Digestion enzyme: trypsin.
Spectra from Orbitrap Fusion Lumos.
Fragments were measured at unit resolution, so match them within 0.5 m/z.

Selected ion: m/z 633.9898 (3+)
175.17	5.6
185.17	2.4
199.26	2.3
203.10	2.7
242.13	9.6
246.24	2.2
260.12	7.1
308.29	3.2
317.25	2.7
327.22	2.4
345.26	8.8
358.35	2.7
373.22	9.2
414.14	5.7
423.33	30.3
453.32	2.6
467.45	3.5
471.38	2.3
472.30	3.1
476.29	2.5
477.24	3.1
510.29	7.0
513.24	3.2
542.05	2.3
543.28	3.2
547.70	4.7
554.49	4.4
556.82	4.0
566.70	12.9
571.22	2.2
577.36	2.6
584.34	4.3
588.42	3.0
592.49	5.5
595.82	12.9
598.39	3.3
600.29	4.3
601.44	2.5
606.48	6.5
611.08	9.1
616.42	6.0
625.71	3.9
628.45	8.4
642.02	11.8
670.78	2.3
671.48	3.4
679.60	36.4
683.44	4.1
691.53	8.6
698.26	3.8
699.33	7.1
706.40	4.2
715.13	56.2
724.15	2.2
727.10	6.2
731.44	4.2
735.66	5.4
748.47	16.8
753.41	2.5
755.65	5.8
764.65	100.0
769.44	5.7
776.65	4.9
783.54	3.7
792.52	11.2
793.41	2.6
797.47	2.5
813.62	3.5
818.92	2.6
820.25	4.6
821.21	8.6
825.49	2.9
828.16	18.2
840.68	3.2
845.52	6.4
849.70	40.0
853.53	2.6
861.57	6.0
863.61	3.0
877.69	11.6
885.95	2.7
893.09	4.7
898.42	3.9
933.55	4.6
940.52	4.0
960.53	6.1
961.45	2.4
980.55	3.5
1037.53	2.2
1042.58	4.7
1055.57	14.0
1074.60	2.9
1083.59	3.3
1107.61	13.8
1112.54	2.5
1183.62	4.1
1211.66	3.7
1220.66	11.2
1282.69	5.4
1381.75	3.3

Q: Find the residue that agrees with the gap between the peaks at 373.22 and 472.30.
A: Gap: 99.08 | Match: valine (V) | Residue mass: 99.07

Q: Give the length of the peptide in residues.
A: 17 residues in total.

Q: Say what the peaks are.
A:
- 246.24: y2
- 317.25: y3
- 845.52: y7
- 423.33: y7(2+)
- 960.53: y8
- 1107.61: y9
- 554.49: y9(2+)
- 1220.66: y10
- 611.08: y10(2+)
- 679.60: y11(2+)
- 715.13: y12(2+)
- 764.65: y13(2+)
- 821.21: y14(2+)
- 849.70: y15(2+)
- 566.70: y15(3+)
- 893.09: y16(2+)
- 595.82: y16(3+)
- 203.10: b2
- 260.12: b3
- 373.22: b4
- 472.30: b5
- 940.52: b9
- 1055.57: b10
- 792.52: b14(2+)
- 828.16: b15(2+)
- 877.69: b16(2+)
- 242.13: b3-H2O
- 1037.53: b10-H2O
- 175.17: a2
- 345.26: a4
- 628.45: p-H2O(3+)
- 961.45: y8 13C

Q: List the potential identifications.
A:
* DSGIVAHLFDERNEAVK | 99%

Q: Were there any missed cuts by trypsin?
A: Yes, 1; the enzyme did not cut after R12.